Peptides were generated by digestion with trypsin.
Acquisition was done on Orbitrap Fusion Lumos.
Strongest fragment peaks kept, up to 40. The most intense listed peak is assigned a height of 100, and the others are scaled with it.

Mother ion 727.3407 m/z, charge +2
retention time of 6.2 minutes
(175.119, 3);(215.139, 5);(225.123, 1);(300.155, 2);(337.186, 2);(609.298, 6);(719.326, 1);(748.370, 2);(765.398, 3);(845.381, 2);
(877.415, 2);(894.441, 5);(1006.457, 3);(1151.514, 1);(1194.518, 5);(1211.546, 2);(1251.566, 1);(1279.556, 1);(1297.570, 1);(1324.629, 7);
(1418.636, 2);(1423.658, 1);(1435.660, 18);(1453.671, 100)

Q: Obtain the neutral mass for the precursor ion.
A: The value is 1452.667 Da, the product of (m/z − 1.00728) and 2.

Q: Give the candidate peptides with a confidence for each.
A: ELGMEERPYSSR, firm

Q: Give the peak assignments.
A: y1 at 175.119, a2 at 215.139, b2-H2O at 225.123, b3 at 300.155, y5 at 609.298, y6-NH3 at 748.370, y6 at 765.398, b7 at 845.381, y7-NH3 at 877.415, y7 at 894.441, y8-NH3 at 1006.457, y10-NH3 at 1194.518, y10 at 1211.546, a11 at 1251.566, b11 at 1279.556, y11 at 1324.629, precursor at 1453.671

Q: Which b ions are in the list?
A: b3, b7 and b11.

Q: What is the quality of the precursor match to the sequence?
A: Theoretical m/z = 727.3406, thus error = +0.1 ppm.

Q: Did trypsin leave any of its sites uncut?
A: Missed sites: 0.

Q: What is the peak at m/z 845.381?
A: That peak, m/z 845.381, is b7: the first 7 residues (ELGMEER), charge 1+.